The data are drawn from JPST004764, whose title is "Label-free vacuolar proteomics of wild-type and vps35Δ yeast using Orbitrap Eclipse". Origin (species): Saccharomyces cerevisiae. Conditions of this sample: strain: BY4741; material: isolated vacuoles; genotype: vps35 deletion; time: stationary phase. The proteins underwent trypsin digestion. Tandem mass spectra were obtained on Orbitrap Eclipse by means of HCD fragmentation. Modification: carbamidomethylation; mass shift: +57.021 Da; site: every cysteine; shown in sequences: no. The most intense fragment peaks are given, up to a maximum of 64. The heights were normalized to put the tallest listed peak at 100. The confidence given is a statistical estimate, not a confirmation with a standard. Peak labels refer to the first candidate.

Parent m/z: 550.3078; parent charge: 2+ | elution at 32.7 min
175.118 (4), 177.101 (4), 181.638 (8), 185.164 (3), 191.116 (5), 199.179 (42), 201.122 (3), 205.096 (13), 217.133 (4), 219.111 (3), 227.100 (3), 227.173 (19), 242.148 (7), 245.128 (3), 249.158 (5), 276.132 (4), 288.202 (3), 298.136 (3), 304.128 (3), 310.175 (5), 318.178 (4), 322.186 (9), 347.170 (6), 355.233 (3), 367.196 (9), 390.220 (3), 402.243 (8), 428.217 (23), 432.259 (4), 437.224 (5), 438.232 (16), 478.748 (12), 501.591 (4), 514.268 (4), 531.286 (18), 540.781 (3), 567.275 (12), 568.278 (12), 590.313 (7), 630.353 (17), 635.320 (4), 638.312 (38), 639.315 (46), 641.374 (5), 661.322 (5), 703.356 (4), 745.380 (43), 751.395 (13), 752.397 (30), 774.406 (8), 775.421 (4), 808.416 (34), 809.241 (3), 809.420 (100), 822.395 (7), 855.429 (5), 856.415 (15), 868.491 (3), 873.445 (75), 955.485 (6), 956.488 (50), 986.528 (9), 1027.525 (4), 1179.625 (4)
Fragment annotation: {"y1": 175.12, "a2": 199.18, "b2": 227.17, "y2": 288.20, "b3": 355.23, "y3": 402.24, "y7-H2O++": 428.22, "y7++": 437.22, "y4": 531.29, "y5": 630.35, "y6": 745.38, "y7-H2O": 855.43, "y7-NH3": 856.42, "y7": 873.45, "y8": 986.53}
Ranked matches:
  LLQDVENLR	very strong
Theoretical neutral mass: 1098.6033 Da; Error: -2.1 ppm; Intensity explained: 34%; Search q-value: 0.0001; Protein match: Rho-type GTPase-activating protein 2 (RGA2, Q06407); Observed mass: 1098.601 Da; Order taken from the database: none